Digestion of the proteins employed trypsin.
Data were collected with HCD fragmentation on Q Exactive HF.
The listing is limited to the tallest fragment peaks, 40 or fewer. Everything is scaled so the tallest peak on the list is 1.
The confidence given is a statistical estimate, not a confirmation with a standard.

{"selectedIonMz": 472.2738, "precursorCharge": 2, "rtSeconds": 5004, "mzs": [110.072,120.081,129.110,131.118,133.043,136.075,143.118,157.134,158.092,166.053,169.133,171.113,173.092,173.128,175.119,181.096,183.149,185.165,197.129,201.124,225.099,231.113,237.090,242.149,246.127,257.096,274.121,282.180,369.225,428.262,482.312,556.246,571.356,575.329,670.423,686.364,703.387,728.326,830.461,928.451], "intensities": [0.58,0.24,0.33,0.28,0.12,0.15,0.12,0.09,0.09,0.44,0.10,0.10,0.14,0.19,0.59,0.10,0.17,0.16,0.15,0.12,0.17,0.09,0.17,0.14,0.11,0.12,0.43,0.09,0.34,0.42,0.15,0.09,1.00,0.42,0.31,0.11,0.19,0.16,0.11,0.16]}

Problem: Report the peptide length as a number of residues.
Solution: 8 amino acid residues.

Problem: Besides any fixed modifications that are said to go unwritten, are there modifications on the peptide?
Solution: Yes, the peptide bears carbamidomethylation on C2.

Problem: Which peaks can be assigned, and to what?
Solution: 175.119: y(1) +R | 571.356: y(5) | 670.423: y(6) +V | 830.461: y(7) +C(cam) | 274.121: b(2) +LC(cam) | 158.092: y(1)-NH3 | 246.127: a(2) | 133.043: imm. C(cam)

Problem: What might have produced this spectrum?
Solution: LC(cam)VPVISR
Confidence in the match: very high

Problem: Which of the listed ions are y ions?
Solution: y1, y5, y6 and y7.

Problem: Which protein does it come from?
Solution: cGMP-dependent 3',5'-cyclic phosphodiesterase (PDE2A, O00408), residues 331 to 338.